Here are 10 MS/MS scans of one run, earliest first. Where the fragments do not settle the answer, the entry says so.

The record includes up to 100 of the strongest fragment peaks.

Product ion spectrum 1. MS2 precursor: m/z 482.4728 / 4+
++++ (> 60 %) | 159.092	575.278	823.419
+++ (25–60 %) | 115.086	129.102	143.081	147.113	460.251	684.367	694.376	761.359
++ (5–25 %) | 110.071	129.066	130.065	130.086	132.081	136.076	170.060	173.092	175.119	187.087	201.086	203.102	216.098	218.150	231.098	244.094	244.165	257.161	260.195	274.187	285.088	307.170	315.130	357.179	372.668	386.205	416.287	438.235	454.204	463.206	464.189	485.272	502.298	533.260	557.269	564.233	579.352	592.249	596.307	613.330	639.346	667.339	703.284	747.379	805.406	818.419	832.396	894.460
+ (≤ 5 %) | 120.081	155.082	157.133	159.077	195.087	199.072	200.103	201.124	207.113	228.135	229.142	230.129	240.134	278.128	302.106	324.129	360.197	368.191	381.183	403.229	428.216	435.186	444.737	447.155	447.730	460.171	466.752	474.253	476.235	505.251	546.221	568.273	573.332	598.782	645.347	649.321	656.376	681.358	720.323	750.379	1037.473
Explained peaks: 110.071 = imm. H; 175.119 = y1; 195.087 = y3-17(2+); 216.098 = a2; 244.094 = b2; 278.128 = y2; 315.130 = b3; 428.216 = b4; 463.206 = y4; 592.249 = y5; 703.284 = y6-17; 720.323 = y6; 761.359 = b15(2+); 1037.473 = b10
Candidates, best first:
1. NEAIQAAHDSVAQEGQCR (strong, 90%)

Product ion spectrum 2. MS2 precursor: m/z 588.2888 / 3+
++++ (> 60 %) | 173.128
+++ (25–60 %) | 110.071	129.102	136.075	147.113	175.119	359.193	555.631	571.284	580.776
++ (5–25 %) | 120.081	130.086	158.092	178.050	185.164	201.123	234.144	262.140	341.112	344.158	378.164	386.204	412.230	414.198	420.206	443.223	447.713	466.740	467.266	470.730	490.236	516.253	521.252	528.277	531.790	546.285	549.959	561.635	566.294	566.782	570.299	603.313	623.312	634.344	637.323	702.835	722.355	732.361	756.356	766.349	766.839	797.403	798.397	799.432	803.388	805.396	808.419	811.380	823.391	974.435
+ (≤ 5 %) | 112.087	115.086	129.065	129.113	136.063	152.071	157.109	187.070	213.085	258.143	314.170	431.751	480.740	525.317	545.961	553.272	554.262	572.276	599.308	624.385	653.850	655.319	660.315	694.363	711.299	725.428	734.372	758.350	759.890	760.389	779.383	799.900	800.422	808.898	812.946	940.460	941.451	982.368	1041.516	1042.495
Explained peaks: 110.071 = imm. H; 112.087 = imm. R-17; 129.102 = y1-18; 129.113 = a1; 130.086 = y1-17; 147.113 = y1; 262.140 = y2; 314.170 = AEL internal; 359.193 = y3; 412.230 = b4-98; 431.751 = b8-98(2+); 467.266 = b9-98(2+); 470.730 = y8(2+); 480.740 = b8(2+); 490.236 = y4; 516.253 = b9(2+); 521.252 = y9(2+); 525.317 = b5-98; 531.790 = b10-98(2+); 555.631 = parent-98(3+); 580.776 = b10(2+); 603.313 = y5; 624.385 = b6-98; 637.323 = b11(2+); 653.850 = b12-98(2+); 694.363 = a6; 702.835 = b12(2+); 722.355 = b6; 725.428 = b7-98; 732.361 = y6; 759.890 = b14-98(2+); 760.389 = b14-98(2+) iso1; 803.388 = y7; 805.396 = b7-18; 823.391 = b7; 940.460 = y8; 1041.516 = y9
Candidates, best first:
1. RSS(+79.97)VLVTHAELMPDK (weak, 50%)
2. RS(+79.97)SVLVTHAELMPDK (weak, 40%)
The site of the modification is ambiguous.

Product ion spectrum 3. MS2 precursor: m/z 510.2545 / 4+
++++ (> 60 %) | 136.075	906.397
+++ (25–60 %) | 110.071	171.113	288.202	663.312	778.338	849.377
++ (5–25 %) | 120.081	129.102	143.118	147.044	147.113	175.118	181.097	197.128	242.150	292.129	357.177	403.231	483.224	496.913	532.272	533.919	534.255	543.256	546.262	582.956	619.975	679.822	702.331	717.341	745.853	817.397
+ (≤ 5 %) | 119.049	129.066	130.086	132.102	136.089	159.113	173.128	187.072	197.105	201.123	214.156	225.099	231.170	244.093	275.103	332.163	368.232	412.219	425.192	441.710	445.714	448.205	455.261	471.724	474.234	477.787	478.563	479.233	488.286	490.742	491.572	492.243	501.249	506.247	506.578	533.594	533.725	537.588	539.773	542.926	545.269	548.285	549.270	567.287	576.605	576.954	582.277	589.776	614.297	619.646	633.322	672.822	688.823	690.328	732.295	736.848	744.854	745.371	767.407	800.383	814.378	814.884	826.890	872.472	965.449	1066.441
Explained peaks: 110.071 = imm. H; 132.102 = y1; 136.075 = imm. Y; 231.170 = y2; 275.103 = b2-17; 292.129 = b2; 368.232 = y3; 455.261 = y4; 474.234 = b4-18; 478.563 = y12(3+); 492.243 = b4; 506.247 = y9(2+); 545.269 = y14(3+); 582.956 = y15(3+); 679.822 = b11(2+); 717.341 = y12(2+); 767.407 = y7; 817.397 = y14(2+); 826.890 = b14-18(2+)
Candidates, best first:
1. YQLSIHEREDSPQSHVL (very strong, 98%)

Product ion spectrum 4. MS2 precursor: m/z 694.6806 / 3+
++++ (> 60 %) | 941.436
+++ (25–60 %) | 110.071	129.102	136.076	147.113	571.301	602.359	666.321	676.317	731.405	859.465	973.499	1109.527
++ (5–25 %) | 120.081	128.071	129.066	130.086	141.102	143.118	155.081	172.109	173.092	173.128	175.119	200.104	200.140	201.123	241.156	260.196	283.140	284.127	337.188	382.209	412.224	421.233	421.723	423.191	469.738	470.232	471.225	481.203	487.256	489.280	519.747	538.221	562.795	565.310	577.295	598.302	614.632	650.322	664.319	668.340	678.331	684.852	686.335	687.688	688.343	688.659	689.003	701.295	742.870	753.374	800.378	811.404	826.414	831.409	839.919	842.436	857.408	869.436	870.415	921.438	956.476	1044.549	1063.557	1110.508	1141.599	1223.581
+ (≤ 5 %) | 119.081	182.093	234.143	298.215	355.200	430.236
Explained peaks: 110.071 = imm. H; 129.102 = y1-18; 130.086 = y1-17; 136.076 = imm. Y; 147.113 = y1; 172.109 = y3-17(2+); 241.156 = b2; 283.140 = PAN internal; 284.127 = DPA internal; 421.233 = y7-18(2+); 421.723 = y7-17(2+); 430.236 = y7(2+); 471.225 = b8(2+); 481.203 = HLDD internal; 487.256 = y8(2+); 489.280 = y4; 519.747 = b9(2+); 562.795 = y10-17(2+); 571.301 = y10(2+); 598.302 = b5; 602.359 = y5; 614.632 = y16(3+); 676.317 = b12(2+); 686.335 = y12(2+); 689.003 = parent-17(3+); 731.405 = y6; 742.870 = y13(2+); 811.404 = y14(2+); 826.414 = b7; 831.409 = y15-17(2+); 839.919 = y15(2+); 842.436 = y7-17; 859.465 = y7; 921.438 = y16(2+); 941.436 = b8; 956.476 = y8-17; 973.499 = y8; 1044.549 = y9; 1109.527 = b10; 1141.599 = y10; 1223.581 = b11
Candidates, best first:
1. (+27.99)-IVYGHLDDPANQEIERGK (strong, 85%)

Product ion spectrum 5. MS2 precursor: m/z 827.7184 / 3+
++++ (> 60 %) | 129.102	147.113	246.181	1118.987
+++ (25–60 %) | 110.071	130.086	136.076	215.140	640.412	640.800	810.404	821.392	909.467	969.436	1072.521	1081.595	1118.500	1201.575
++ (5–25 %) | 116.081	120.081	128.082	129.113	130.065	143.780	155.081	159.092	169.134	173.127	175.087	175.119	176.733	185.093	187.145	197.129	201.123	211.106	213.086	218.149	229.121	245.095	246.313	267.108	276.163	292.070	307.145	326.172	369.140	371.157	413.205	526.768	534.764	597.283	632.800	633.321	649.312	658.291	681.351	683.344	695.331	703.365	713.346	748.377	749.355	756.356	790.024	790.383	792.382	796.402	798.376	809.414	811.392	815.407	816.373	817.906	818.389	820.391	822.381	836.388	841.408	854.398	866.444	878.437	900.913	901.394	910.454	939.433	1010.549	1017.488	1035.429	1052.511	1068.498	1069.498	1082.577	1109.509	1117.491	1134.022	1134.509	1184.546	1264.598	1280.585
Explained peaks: 110.071 = imm. H; 129.102 = y1-18; 129.113 = imm. R; 130.086 = y1-17; 136.076 = imm. Y; 147.113 = y1; 159.092 = imm. W; 173.127 = SL-28 internal; 185.093 = PD-28 internal; 187.145 = a2; 197.129 = b2-18; 201.123 = SL internal; 211.106 = EV-18 internal; 213.086 = PD internal; 215.140 = b2; 229.121 = EV internal; 246.181 = y2; 267.108 = HE internal; 326.172 = b3-18; 413.205 = b4-18; 534.764 = y8(2+); 640.800 = y10(2+); 681.351 = b6; 703.365 = y6; 792.382 = b7-18; 810.404 = b7; 836.388 = y13(2+); 866.444 = y7; 900.913 = y14(2+); 909.467 = b8; 969.436 = y15(2+); 1068.498 = y8; 1069.498 = y17(2+); 1072.521 = b9; 1109.509 = b18-18(2+); 1118.500 = b18(2+); 1134.022 = y18(2+); 1184.546 = y19(2+); 1201.575 = b10; 1280.585 = y10
Candidates, best first:
1. LTESLHEVYEPDW(+15.99)YGREDVK (very weak, 25%)
2. LTESLHEVYEP(+15.99)DWYGREDVK (very weak, 10%)
The site of the modification is ambiguous.

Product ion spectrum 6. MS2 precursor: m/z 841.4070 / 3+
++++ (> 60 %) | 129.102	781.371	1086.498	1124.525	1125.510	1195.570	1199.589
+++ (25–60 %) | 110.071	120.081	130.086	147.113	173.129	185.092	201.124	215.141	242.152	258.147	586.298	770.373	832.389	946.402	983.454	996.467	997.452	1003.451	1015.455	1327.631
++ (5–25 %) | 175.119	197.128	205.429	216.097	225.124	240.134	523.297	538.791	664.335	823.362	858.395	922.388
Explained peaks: 120.081 = imm. F; 129.102 = y1-18; 130.086 = y1-17; 147.113 = y1; 173.129 = a2; 201.124 = b2; 216.097 = SQ internal; 242.152 = LQ internal; 664.335 = b12(2+); 781.371 = y7; 996.467 = y9; 997.452 = b9-18; 1015.455 = b9; 1086.498 = b10; 1124.525 = y11; 1195.570 = y12; 1199.589 = b11; 1327.631 = b12
Candidates, best first:
1. LSELDDRADALQAGASQFETS(+27.99)AAK (very weak, 25%)
2. LSELDDRADALQAGASQFET(+27.99)SAAK (very weak, 15%)
The site of the modification is ambiguous.

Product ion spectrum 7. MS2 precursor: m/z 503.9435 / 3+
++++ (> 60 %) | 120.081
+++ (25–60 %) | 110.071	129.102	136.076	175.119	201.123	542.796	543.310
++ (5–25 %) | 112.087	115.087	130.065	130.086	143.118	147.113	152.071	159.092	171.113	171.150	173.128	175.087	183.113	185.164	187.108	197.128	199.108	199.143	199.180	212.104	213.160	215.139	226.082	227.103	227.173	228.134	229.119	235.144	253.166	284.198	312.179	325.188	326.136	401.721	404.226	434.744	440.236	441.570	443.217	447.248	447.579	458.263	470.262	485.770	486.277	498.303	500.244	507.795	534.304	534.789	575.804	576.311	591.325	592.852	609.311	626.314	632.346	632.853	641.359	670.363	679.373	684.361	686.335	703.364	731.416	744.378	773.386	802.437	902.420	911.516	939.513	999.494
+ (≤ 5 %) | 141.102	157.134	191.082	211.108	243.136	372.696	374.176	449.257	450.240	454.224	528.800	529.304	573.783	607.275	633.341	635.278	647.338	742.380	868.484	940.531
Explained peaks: 112.087 = imm. R-17; 175.119 = y1; 201.123 = a2; 211.108 = b2-18; 229.119 = b2; 284.198 = AVL internal; 326.136 = b3; 401.721 = y7(2+); 449.257 = y8-18(2+); 458.263 = y8(2+); 507.795 = y9(2+); 534.304 = y10-18(2+); 543.310 = y10(2+); 592.852 = y11(2+); 632.346 = y12-18(2+); 632.853 = y12-17(2+); 641.359 = y12(2+); 686.335 = y6-17; 703.364 = y6; 802.437 = y7
Candidates, best first:
1. DLD(-18.01)VAVLVGSMPRR (strong, 90%)

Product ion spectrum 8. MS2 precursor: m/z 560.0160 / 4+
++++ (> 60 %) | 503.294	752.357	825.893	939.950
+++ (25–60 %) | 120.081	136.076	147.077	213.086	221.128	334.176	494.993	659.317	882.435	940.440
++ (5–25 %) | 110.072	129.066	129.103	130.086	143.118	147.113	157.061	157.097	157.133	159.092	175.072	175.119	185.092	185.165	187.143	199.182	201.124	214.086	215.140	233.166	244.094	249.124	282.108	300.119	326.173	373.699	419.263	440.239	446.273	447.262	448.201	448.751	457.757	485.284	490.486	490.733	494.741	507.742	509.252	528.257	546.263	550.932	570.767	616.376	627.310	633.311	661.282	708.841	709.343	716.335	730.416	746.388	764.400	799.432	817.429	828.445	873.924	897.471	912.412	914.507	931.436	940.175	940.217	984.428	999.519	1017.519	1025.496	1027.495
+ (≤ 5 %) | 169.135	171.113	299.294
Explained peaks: 110.072 = imm. H; 120.081 = imm. F; 136.076 = imm. Y; 147.077 = a2; 157.061 = b2-18; 157.097 = SP-28 internal; 159.092 = imm. W; 175.072 = b2; 175.119 = y1; 185.092 = SP internal; 213.086 = PD internal; 244.094 = b3-18; 282.108 = SPD-18 internal; 300.119 = SPD internal; 326.173 = PDL internal; 494.741 = y15(4+); 494.993 = y15(4+) iso1; 528.257 = y4-18; 546.263 = y4; 550.932 = y12(3+); 570.767 = y8(2+); 627.310 = b11(2+); 659.317 = y15(3+); 661.282 = y5; 708.841 = y10(2+); 709.343 = y10(2+) iso1; 752.357 = y11(2+); 825.893 = y12(2+); 873.924 = y13-17(2+); 882.435 = y13(2+); 931.436 = y14-17(2+); 939.950 = y14(2+); 984.428 = b9
Candidates, best first:
1. SSSPDLFSYIRHWDQNER (very strong, 99%)

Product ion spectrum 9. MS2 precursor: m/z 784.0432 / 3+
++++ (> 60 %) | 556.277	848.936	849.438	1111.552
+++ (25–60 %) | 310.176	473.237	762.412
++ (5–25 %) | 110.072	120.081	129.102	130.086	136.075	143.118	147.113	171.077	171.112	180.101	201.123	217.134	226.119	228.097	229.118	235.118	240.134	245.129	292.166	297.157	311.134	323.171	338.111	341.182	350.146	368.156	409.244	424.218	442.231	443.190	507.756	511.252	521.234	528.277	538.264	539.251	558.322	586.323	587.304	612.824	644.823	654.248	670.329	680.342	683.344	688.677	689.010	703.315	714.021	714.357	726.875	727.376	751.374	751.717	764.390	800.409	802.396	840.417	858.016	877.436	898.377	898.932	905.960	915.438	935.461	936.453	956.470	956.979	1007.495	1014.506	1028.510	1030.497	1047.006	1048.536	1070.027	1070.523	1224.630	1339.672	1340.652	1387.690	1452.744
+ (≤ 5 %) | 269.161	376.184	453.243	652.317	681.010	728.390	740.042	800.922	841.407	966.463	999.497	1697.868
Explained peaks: 110.072 = imm. H; 120.081 = imm. F; 129.102 = y1-18; 130.086 = y1-17; 136.075 = imm. Y; 143.118 = a2; 147.113 = y1; 171.112 = b2; 201.123 = LD-28 internal; 217.134 = PF-28 internal; 229.118 = LD internal; 235.118 = PH internal; 240.134 = b3-98; 245.129 = PF internal; 292.166 = y2-18; 310.176 = y2; 338.111 = b3; 341.182 = b4-98; 350.146 = PHD internal; 376.184 = FLD internal; 409.244 = y3; 442.231 = b5-98; 453.243 = PNAAV internal; 473.237 = PFLD internal; 507.756 = y9(2+); 556.277 = y10(2+); 586.323 = PFLDI internal; 612.824 = y11(2+); 654.248 = b6; 670.329 = y12(2+); 726.875 = y13(2+); 727.376 = y13(2+) iso1; 751.374 = parent-98(3+); 762.412 = y7; 800.409 = y14(2+); 840.417 = y15-17(2+); 848.936 = y15(2+); 849.438 = y15(2+) iso1; 877.436 = y8; 898.377 = b8; 905.960 = y16(2+); 956.470 = y17(2+); 956.979 = y17(2+) iso1; 1014.506 = y9; 1028.510 = b10-98; 1070.027 = y20-98(2+); 1070.523 = y20-98(2+) iso1; 1111.552 = y10; 1224.630 = y11; 1339.672 = y12; 1452.744 = y13
Candidates, best first:
1. IGS(+79.97)TTNPFLDIPHDPNAAVYK (strong, 85%)
2. IGST(+79.97)TNPFLDIPHDPNAAVYK (very weak, 10%)
The site of the modification is ambiguous.

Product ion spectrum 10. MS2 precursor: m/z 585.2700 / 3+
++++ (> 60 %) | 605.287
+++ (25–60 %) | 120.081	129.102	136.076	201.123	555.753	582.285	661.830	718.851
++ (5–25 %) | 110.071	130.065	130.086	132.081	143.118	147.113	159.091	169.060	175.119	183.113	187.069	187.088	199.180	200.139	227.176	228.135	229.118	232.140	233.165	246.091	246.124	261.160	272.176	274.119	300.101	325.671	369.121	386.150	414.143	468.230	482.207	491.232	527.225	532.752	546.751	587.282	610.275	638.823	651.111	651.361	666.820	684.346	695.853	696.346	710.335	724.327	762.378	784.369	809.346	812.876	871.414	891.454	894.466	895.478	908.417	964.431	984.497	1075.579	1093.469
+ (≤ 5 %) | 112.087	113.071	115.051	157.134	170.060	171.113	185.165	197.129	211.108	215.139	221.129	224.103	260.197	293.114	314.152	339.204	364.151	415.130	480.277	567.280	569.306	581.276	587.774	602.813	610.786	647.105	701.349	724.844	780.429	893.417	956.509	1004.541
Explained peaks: 112.087 = imm. R-17; 120.081 = imm. F; 169.060 = b2-18; 175.119 = y1; 187.069 = b2; 300.101 = b3-18; 325.671 = y5(2+); 414.143 = b4-18; 415.130 = b4-17; 491.232 = y8(2+); 527.225 = b5-18; 546.751 = y9-18(2+); 555.753 = y9(2+); 605.287 = y10(2+); 661.830 = y11(2+); 710.335 = y12-17(2+); 718.851 = y12(2+); 724.327 = b13-17(2+); 784.369 = y13(2+); 812.876 = y14(2+); 964.431 = y8-17; 1093.469 = y9-17
Candidates, best first:
1. EGMNIVEAMERFGS(+27.99)R (strong, 85%)

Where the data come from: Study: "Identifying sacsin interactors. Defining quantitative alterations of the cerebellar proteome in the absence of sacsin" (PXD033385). The study's record names Homo sapiens and Mus musculus. Conditions of this sample: strain: C57BL/6; material: cerebellum; genotype: Sacs knockout; extract: whole tissue lysate (8 M urea); method: Orbitrap Exploris 480. Digestion enzyme: trypsin. Acquired with HCD fragmentation.